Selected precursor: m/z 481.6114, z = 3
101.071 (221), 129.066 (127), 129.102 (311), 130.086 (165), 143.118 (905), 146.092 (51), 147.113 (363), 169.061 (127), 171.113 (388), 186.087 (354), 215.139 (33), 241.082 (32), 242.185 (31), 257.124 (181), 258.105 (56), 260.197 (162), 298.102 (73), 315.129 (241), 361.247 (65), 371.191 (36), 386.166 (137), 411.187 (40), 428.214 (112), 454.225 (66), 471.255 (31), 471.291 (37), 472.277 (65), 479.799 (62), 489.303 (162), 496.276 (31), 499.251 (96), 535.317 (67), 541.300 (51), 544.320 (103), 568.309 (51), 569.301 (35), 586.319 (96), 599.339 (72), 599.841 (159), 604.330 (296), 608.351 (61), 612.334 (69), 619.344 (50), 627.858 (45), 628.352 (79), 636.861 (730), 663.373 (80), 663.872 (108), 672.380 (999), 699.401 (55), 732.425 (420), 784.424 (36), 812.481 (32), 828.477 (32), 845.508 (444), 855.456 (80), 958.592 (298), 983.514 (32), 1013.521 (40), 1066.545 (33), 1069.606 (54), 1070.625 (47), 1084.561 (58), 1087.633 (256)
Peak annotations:
mz,ion
147.113,y1+ +K
260.197,y2+ +L
361.247,y3+ +T
489.303,y4+ +Q
604.330,y5+ +N(deam)
732.425,y6+ +K
845.508,y7+ +L
958.592,y8+ +L
479.799,y8++
1087.633,y9+ +E
544.320,y9++
608.351,y10++ +Q
636.861,y11++ +G
672.380,y12++ +A
171.113,b2+ +VA
129.102,y1-H2O+
130.086,y1-NH3+
242.185,y2-H2O+
471.291,y4-H2O+
472.277,y4-NH3+
586.319,y5-H2O+
828.477,y7-NH3+
535.317,y9-H2O++
599.339,y10-H2O++
599.841,y10-NH3++
627.858,y11-H2O++
628.352,y11-NH3++
663.373,y12-H2O++
663.872,y12-NH3++
143.118,a2+
129.066,internal-AG
186.087,internal-GQ
215.139,internal-TL
257.124,internal-AGQ
315.129,internal-GQE
371.191,internal-QEL
386.166,internal-AGQE
428.214,internal-GQEL
101.071,imm Q
Sequence: VAGQELLKN(deam)QTLK - very high, 99%
Modified residues: deamidation on N9
Elemental formula: C63H111N17O21
Calculated monoisotopic mass: 1441.8140 Da
Mass error: -1.2 ppm
Backbone bonds with an ion: 12 of 12
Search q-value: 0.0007
Source protein: Intercellular adhesion molecule 1 (ICAM1, Q9ERF7)
Position in protein: 373-385
Species: Cricetulus griseus
Observed mass: 1441.812 Da
Stretches of unproven order: none

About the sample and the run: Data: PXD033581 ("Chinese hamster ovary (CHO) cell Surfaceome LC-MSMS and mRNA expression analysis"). This one is from Cricetulus griseus. The study characterises the cell surface proteome (surfaceome) of Chinese hamster ovary (CHO) production cells by cell surface capture of N-glycoproteins, combined with mRNA expression data, to find growth and survival signaling receptors and ligands. It is a descriptive inventory without experimental groups. Proteins were digested with trypsin. The data come from Q Exactive HF-X.